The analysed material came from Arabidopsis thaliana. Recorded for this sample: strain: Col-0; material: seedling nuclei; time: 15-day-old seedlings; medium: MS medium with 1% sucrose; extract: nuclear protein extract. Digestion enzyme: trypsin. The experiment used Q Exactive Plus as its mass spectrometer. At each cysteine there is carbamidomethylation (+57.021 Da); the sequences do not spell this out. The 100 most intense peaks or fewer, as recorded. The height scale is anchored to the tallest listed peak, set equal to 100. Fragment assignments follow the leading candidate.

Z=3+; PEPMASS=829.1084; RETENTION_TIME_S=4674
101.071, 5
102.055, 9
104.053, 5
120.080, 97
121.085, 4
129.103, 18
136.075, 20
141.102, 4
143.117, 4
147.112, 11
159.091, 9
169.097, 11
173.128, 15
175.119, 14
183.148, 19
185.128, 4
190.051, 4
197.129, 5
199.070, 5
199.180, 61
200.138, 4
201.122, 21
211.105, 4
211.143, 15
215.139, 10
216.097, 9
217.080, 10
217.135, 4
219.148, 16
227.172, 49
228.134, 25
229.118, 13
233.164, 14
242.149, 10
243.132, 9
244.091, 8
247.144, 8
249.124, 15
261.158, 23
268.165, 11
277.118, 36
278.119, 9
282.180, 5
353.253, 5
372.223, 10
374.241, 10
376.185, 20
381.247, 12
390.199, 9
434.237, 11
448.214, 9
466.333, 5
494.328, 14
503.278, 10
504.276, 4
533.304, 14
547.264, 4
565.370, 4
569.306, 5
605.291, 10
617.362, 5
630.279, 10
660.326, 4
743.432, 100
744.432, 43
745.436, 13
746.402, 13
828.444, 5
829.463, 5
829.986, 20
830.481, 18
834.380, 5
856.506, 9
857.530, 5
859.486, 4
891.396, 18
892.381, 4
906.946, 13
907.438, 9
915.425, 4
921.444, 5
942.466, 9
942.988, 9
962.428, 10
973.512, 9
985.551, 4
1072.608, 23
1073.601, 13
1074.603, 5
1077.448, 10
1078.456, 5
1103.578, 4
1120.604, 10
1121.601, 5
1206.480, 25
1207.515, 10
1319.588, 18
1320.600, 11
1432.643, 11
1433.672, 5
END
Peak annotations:
- y1 +K, 147.112
- y6, 630.279
- y8 +GF, 834.380
- y9 +G, 891.396
- y10 +A, 962.428
- y11 +N[Deamidated], 1077.448
- y12 +E, 1206.480
- y13 +I, 1319.588
- y14 +L, 1432.643
- y18++, 906.946
- y19++ +A, 942.466
- b2 +LL, 227.172
- b3 +F, 374.241
- b4 +E, 503.278
- y1-H2O, 129.103
- a2, 199.180
- internal-N[Deamidated]AG, 244.091
- internal-VAP, 268.165
- internal-APL, 282.180
- internal-FEV, 376.185
- internal-VAPL, 381.247
- internal-LFE, 390.199
- internal-PLGLL, 494.328
- imm. E, 102.055
- imm. F, 120.080
- imm. F 13C, 121.085
- y11 13C, 1078.456
- y13 13C, 1320.600
Best match: LLFEVAPLGLLIEN[Deamidated]AGGFSSDGHK
Conf.: 0.99
Mods: deamidation on N14 | Matched intensity: 37% | Backbone bonds with an ion: 14 of 23 | Observed mass: 2484.303 Da | Residues the ladder does not order: P7-L10, G17-F18, S19-H23